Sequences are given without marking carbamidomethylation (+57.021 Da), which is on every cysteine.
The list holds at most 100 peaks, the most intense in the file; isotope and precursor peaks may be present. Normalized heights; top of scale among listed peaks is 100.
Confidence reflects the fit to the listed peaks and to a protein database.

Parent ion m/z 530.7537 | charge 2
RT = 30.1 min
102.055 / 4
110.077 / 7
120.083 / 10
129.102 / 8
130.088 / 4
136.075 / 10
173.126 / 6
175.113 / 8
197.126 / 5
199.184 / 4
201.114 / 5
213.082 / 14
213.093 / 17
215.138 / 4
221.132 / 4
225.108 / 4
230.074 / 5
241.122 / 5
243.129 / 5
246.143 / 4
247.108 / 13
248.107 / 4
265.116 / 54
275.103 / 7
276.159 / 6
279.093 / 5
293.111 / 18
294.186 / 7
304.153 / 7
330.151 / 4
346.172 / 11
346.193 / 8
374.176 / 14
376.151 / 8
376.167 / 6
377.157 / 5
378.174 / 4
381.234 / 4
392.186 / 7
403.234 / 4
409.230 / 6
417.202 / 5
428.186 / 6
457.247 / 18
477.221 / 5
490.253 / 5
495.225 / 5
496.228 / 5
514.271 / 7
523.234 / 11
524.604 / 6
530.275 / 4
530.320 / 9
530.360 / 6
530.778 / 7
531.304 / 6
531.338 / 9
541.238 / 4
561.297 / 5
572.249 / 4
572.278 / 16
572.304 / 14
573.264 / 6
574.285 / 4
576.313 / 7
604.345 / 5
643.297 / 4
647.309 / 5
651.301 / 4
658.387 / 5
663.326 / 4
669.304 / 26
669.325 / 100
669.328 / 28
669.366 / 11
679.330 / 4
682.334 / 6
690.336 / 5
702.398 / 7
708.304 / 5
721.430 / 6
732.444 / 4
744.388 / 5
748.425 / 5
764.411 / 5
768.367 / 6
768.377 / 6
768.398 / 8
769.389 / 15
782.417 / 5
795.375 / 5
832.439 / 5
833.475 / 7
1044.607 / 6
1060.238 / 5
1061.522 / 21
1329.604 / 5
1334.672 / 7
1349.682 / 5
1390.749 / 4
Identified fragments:
mz,ion
294.186,y2 +FK
457.247,y3 +Y
572.278,y4 +D
669.325,y5 +P
768.398,y6 +V
293.111,b2 +EY
392.186,b3 +V
129.102,y1-H2O
130.088,y1-NH3
275.103,b2-H2O
374.176,b3-H2O
102.055,a1
265.116,a2
376.151,internal PDY
120.083,imm(F)
136.075,imm(Y)
Candidate peptides:
1. EYVPDYFK 99%
Mass error: +1.4 ppm | Protein match: palmitoyl-protein hydrolase (LYPLA1_1, A0A922S354) | Position in protein: 52-59

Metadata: Organism(s): Schistosoma haematobium. Protein cleavage by trypsin. Spectra were acquired on TripleTOF 5600.